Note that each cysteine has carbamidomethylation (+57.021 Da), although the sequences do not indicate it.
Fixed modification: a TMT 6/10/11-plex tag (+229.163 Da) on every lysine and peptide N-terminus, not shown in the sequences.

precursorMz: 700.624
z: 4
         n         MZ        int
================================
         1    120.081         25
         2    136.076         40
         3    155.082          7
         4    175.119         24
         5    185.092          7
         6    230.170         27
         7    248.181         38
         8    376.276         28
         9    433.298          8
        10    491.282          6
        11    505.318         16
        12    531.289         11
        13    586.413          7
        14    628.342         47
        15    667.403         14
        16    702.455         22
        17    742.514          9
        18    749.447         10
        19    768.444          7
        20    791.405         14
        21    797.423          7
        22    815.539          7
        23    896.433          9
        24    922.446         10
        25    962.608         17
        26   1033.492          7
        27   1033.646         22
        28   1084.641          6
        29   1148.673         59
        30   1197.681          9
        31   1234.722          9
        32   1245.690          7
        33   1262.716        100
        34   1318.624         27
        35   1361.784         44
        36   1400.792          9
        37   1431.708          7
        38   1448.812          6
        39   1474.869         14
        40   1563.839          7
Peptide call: KDLFAN[+0.9840]NVLSGGTTMYPGIADR, 0.80; else KDLFANN[+0.9840]VLSGGTTMYPGIADR, 0.20
These differ only in where the modification sits.
Ions assigned under the best match:
120.081 F immonium
136.076 Y immonium
155.082 int PG
175.119 y1
230.170 tag ion
531.289 y5
628.342 y6
702.455 b2
791.405 y7
815.539 b3
922.446 y8
962.608 b4
1033.646 b5
1148.673 b6
1234.722 a7
1245.690 b7-NH3
1262.716 b7
1361.784 b8
1474.869 b9

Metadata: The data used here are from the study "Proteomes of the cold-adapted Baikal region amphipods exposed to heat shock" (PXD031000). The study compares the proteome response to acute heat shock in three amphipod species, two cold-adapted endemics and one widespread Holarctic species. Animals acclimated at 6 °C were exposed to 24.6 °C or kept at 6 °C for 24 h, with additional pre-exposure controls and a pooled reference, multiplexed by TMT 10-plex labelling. The sample: organism: Gammarus lacustris; material: whole body; mixed conditions: heat shock (24.6 °C, 24 h), control 6 °C before and after exposition, pooled reference. The digesting enzyme was trypsin. The mass spectrometer was Q Exactive. These are deconvoluted peaks, so an ion of higher charge, the precursor included, can appear at its 1+ m/z.